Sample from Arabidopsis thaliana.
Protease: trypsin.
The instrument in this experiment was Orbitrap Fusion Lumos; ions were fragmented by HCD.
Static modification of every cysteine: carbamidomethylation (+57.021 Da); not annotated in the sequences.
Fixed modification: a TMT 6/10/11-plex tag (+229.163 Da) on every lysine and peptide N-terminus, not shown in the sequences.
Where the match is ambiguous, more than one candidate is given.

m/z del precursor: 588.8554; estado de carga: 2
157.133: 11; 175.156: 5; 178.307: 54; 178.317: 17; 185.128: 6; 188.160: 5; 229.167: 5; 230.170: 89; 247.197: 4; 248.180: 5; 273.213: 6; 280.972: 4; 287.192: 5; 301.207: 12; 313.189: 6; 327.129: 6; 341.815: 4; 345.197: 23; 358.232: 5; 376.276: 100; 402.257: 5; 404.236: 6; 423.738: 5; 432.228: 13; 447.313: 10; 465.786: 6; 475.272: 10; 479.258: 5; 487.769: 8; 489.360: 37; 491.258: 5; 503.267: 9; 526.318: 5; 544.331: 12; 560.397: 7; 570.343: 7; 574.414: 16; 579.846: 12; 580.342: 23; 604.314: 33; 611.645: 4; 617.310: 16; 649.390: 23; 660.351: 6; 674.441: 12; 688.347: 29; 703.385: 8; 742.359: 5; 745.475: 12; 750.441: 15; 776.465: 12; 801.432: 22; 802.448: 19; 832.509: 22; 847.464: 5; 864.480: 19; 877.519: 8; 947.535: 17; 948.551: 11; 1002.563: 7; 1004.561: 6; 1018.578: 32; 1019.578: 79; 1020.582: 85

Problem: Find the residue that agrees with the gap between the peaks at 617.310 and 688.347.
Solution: Measured gap 71.037 versus residue mass 71.037: a match to alanine (A).

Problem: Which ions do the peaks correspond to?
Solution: 376.28: y1, 489.36: y2, 560.40: y3, 674.44: y4, 745.48: y5, 832.51: y6, 345.20: b1, 432.23: b2, 503.27: b3, 617.31: b4, 688.35: b5, 801.43: b6, 404.24: a2, 475.27: a3, 660.35: a5, 579.85: parent-H2O^2+, 580.34: parent-NH3^2+, 230.17: cleaved tag

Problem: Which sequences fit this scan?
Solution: DSANALK
P(correct): 99%
Likely also present: ATSDVVK (2+, m/z 589.36): 402.26: b2, 574.41: y3, 604.31: b4, 703.39: b5, 802.45: b6, 877.52: y6